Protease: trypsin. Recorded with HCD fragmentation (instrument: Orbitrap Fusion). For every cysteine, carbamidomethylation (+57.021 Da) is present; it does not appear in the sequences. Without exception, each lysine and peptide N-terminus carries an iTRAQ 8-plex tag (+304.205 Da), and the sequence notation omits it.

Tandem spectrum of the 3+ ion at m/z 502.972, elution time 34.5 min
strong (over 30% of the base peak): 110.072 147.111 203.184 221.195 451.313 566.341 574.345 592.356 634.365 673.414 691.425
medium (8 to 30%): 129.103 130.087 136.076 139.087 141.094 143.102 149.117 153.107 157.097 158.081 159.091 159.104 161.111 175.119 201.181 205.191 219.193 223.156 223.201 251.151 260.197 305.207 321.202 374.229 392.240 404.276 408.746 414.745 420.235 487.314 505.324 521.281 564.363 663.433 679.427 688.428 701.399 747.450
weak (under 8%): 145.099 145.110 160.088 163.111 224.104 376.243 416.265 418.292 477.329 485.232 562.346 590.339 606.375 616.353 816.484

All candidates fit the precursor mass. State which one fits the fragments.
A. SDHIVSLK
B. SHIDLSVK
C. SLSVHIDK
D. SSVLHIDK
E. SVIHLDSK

Pick C, SLSVHIDK.

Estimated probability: 0.99
Assigned peaks: imm(H) 110.072, b3 592.356, y1 451.313, b3-18 574.345, y2 566.341, b4 691.425, b4-18 673.414, b1 392.240, y3 679.427, internal-HI-28 223.156, b2 505.324, a4 663.433, internal-HI 251.151, b5^2 414.745, y4^2 408.746, b2-18 487.314, a3 564.363, a2 477.329, y4 816.484